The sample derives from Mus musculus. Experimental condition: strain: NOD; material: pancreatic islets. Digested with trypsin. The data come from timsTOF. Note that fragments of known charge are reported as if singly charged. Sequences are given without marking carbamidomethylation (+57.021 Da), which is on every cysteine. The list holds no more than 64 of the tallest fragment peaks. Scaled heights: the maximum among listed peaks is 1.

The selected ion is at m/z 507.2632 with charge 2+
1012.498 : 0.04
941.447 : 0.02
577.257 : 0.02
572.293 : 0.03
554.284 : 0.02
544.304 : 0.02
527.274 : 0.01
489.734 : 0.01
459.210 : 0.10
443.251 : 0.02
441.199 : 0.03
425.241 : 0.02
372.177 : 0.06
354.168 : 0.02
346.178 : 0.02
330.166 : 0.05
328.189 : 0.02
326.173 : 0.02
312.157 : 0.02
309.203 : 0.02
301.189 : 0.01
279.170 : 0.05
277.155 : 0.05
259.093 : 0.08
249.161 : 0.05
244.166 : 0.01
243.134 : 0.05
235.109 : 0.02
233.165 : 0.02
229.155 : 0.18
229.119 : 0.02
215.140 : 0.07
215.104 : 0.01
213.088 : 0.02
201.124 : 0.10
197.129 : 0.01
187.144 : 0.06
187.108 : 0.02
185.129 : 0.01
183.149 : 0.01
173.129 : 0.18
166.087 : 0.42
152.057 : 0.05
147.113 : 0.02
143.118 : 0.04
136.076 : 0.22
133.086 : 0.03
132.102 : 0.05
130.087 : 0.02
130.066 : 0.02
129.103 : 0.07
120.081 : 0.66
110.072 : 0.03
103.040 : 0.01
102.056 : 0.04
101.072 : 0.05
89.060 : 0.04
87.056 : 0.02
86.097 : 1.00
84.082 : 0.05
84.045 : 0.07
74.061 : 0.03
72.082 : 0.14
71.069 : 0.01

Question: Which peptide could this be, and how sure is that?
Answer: SLEEIYLF
Chance of being right: 99%

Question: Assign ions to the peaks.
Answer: 84.05 -> Imm-E-H2O, 86.10 -> Imm-L/I, 102.06 -> Imm-E, 120.08 -> Imm-F, 136.08 -> Imm-Y, 166.09 -> y1, 173.13 -> a2, 201.12 -> b2, 215.14 -> int. LE-CO, 243.13 -> int. LE, 249.16 -> int. IY-CO, 259.09 -> int. EE, 277.16 -> int. IY, 279.17 -> y2, 312.16 -> b3-H2O, 330.17 -> b3, 354.17 -> int. LEE-H2O, 372.18 -> int. LEE, 441.20 -> b4-H2O, 459.21 -> b4, 554.28 -> b5-H2O, 572.29 -> b5

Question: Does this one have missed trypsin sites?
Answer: Missed sites: 0.

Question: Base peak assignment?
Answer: m/z 86.097 is assigned as Imm-L/I, that is, the immonium ion of leucine or isoleucine.